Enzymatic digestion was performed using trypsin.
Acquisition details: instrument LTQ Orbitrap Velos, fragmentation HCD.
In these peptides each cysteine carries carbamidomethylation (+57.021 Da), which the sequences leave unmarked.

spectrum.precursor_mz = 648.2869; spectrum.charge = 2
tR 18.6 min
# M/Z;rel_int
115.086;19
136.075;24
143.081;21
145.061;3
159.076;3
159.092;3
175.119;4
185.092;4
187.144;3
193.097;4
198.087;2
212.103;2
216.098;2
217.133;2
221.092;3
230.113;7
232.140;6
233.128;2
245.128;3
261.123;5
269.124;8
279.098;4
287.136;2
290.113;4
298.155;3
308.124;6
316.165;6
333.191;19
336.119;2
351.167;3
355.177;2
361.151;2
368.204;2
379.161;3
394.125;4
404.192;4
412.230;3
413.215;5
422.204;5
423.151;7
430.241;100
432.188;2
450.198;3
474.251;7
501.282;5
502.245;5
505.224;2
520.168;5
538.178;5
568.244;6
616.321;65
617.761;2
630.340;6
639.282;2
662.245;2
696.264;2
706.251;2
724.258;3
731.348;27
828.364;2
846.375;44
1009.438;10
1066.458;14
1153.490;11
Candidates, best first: {"AASGYDDWPTGR": "secure, 99%"}
Molecular formula: C56H78N16O20 | Calculated mass: 1294.5578 Da | Error: +1.1 ppm | Share of listed intensity explained: 86% | Bond coverage: 10 of 11 | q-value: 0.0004
What each peak is: 115.086 = a2 | 136.075 = immonium Y | 143.081 = b2 | 145.061 = SG internal | 159.076 = AS internal | 159.092 = immonium W | 175.119 = y1 | 193.097 = GY-CO internal | 198.087 = ASG-H2O internal | 212.103 = b3-H2O | 216.098 = ASG internal | 221.092 = GY internal | 230.113 = b3 | 232.140 = y2 | 269.124 = b4-H2O | 279.098 = YD internal | 287.136 = b4 | 290.113 = SGY-H2O internal | 308.124 = SGY internal | 316.165 = y3-NH3 | 333.191 = y3 | 336.119 = GYD internal | 379.161 = ASGY internal | 394.125 = YDD internal | 412.230 = y4-H2O | 413.215 = y4-NH3 | 422.204 = a5 | 423.151 = SGYD internal | 430.241 = y4 | 432.188 = b5-H2O | 450.198 = b5 | 505.224 = y8++ | 568.244 = y10-H2O++ | 616.321 = y5 | 639.282 = precursor-H2O++ | 662.245 = b7-H2O | 731.348 = y6 | 828.364 = y7-H2O | 846.375 = y7 | 1009.438 = y8 | 1066.458 = y9 | 1153.490 = y10